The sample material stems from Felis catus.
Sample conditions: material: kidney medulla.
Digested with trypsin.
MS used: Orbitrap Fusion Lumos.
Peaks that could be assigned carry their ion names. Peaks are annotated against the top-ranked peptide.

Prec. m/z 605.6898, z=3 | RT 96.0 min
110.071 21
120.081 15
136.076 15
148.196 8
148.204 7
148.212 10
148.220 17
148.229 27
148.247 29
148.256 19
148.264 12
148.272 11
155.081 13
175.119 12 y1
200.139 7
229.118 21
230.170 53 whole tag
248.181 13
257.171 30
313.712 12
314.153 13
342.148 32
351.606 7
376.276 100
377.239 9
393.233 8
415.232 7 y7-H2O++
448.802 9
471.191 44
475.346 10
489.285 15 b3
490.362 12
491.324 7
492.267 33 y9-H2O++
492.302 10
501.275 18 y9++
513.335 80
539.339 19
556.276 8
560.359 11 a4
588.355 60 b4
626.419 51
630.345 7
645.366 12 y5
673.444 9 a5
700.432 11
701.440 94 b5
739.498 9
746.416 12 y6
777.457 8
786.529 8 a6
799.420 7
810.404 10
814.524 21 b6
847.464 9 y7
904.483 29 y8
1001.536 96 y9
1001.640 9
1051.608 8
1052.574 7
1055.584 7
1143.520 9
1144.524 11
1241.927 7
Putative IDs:
1. (+229.16)-TGTVLIPGTTQLTQR: 0.99
Formula: C76[13C]4H140N21[15N]O25 | Calculated monoisotopic mass: 1814.0465 Da | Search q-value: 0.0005 | Residues whose order the peaks leave open: T1-T3, Q11-Q14